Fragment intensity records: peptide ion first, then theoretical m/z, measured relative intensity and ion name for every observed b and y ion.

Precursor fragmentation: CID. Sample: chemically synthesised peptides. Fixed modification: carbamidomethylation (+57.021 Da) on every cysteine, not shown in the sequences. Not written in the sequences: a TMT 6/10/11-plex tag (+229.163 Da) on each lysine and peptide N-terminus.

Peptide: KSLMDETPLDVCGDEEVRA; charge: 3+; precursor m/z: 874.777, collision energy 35
294.218   10 <b1 2+>
337.734   30 <b2 2+>
345.224   80 <y3>
359.672   10 <y6 2+>
394.276   60 <b3 2+>
459.796   60 <b4 2+>
468.198   50 <y8 2+>
474.267   40 <y4>
517.732   999 <y9 2+>
581.831   380 <b6 2+>
587.428   60 <b1>
603.310   240 <y5>
632.355   420 <b7 2+>
674.460   20 <b2>
680.881   200 <b8 2+>
718.337   50 <y6>
730.838   40 <y13 2+>
737.423   160 <b9 2+>
775.358   210 <y7>
787.544   70 <b3>
795.359   999 <y14 2+>
844.471   210 <b11 2+>
852.873   130 <y15 2+>
918.585   90 <b4>
924.486   90 <b12 2+>
935.389   350 <y8>
952.997   20 <b13 2+>
974.935   10 <y17 2+>
1010.510   290 <b14 2+>
1018.451   20 <y18 2+>
1033.612   140 <b5>
1034.457   490 <y9>
1075.031   90 <b15 2+>
1139.553   170 <b16 2+>
1149.484   230 <y10>
1162.654   100 <b6>
1189.087   50 <b17 2+>
1262.568   100 <y11>
1263.702   230 <b7>
1359.621   370 <y12>
1360.755   200 <b8>
1460.669   70 <y13>
1588.866   20 <b10>
1589.711   90 <y14>
1687.934   10 <b11>
1704.738   10 <y15>

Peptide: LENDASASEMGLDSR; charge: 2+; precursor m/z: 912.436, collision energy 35
262.151   183 <y2>
343.254   83 <b1>
377.178   50 <y3>
447.703   33 <y8 2+>
472.297   166 <b2>
490.262   33 <y4>
547.283   67 <y5>
586.340   83 <b3>
619.770   17 <y12 2+>
676.791   17 <y13 2+>
678.324   250 <y6>
701.367   999 <b4>
741.312   17 <y14 2+>
772.404   150 <b5>
807.367   83 <y7>
859.436   216 <b6>
894.399   516 <y8>
930.473   117 <b7>
965.436   83 <y9>
1017.505   83 <b8>
1052.468   133 <y10>
1123.505   833 <y11>
1146.548   250 <b9>
1238.532   67 <y12>
1277.588   117 <b10>
1334.610   117 <b11>
1352.575   200 <y13>
1447.694   133 <b12>
1481.617   183 <y14>
1562.721   949 <b13>
1649.753   83 <b14>

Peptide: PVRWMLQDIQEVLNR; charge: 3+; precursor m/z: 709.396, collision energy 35
289.162   30 <y2>
384.740   40 <b4 2+>
402.246   70 <y3>
426.291   60 <b2>
436.253   40 <y7 2+>
450.260   40 <b5 2+>
493.767   30 <y8 2+>
501.314   150 <y4>
506.802   70 <b6 2+>
557.796   40 <y9 2+>
570.831   230 <b7 2+>
582.393   40 <b3>
614.338   50 <y10 2+>
628.345   999 <b8 2+>
630.357   200 <y5>
684.887   240 <b9 2+>
748.916   280 <b10 2+>
758.416   170 <y6>
768.472   30 <b4>
772.898   20 <y12 2+>
813.437   460 <b11 2+>
850.949   30 <y13 2+>
862.971   230 <b12 2+>
871.500   360 <y7>
899.512   40 <b5>
900.483   40 <y14 2+>
919.513   100 <b13 2+>
976.535   260 <b14 2+>
986.527   589 <y8>
1012.596   30 <b6>
1114.585   50 <y9>
1140.655   10 <b7>
1227.669   20 <y10>
1255.682   20 <b8>
1368.766   20 <b9>

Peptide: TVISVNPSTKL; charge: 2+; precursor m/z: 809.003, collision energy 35
331.218   80 <b1>
430.286   180 <b2>
489.360   70 <y2>
543.370   230 <b3>
590.407   70 <y3>
594.363   20 <y9 2+>
630.402   290 <b4>
643.898   90 <y10 2+>
677.440   100 <y4>
729.471   290 <b5>
743.456   999 <b10 2+>
774.492   420 <y5>
843.514   290 <b6>
888.535   340 <y6>
940.567   10 <b7>
987.604   180 <y7>
1027.599   20 <b8>
1074.636   330 <y8>
1128.646   50 <b9>
1187.720   170 <y9>
1286.788   80 <y10>

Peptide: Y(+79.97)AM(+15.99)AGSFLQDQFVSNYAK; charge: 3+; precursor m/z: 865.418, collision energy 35
376.276   412 <y1>
447.313   362 <y2>
455.763   12 <y6 2+>
473.200   250 <b1>
529.298   37 <y7 2+>
544.237   50 <b2>
593.327   50 <y8 2+>
610.376   200 <y3>
650.840   50 <y9 2+>
691.272   87 <b3>
714.870   112 <y10 2+>
724.419   237 <y4>
762.310   162 <b4>
771.412   112 <y11 2+>
811.451   637 <y5>
819.331   200 <b5>
844.946   999 <y12 2+>
888.462   87 <y13 2+>
906.363   50 <b6>
910.520   250 <y6>
916.973   50 <y14 2+>
952.491   37 <y15 2+>
1026.009   62 <y16 2+>
1053.431   112 <b7>
1057.588   125 <y7>
1061.527   50 <y17 2+>
1166.516   175 <b8>
1185.646   50 <y8>
1294.574   75 <b9>
1300.673   37 <y9>
1409.601   37 <b10>
1428.732   12 <y10>
1537.660   37 <b11>
1684.728   12 <b12>
1783.796   12 <b13>